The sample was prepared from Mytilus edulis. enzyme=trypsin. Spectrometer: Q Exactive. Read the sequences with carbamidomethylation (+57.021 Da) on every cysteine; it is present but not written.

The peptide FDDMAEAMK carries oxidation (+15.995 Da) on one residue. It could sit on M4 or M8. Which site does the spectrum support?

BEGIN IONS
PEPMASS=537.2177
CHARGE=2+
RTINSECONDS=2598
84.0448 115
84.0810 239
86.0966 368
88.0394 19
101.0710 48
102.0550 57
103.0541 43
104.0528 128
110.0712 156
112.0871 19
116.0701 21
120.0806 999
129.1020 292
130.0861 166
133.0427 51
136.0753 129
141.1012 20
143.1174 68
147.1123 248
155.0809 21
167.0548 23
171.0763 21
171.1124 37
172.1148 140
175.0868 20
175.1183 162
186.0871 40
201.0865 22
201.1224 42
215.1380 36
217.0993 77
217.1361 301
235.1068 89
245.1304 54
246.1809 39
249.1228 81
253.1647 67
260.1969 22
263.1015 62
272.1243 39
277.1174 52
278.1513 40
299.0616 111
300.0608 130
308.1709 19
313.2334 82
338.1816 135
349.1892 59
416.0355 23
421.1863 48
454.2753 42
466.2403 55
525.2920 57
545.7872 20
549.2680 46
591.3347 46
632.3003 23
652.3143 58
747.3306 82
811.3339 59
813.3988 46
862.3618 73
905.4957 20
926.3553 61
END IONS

M4 carries the modification: FDDM(ox)AEAMK. y2 at 278.1513, y3 at 349.1892 and y5 at 549.2680 can be matched with the modification on M4, but not with it on M8.

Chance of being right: 99%
Fragment ions:
  84.0448 Imm-E-H2O
  84.0810 Imm-K-NH3
  88.0394 Imm-D
  102.0550 Imm-E
  104.0528 Imm-M
  120.0806 Imm-F
  129.1020 y1-H2O
  130.0861 y1-NH3
  147.1123 y1
  235.1068 a2
  263.1015 b2
  272.1243 AEA internal
  278.1513 y2
  349.1892 y3
  549.2680 y5
  632.3003 y6-CH4SO
  747.3306 y7-CH4SO
  811.3339 y7
  862.3618 y8-CH4SO
  926.3553 y8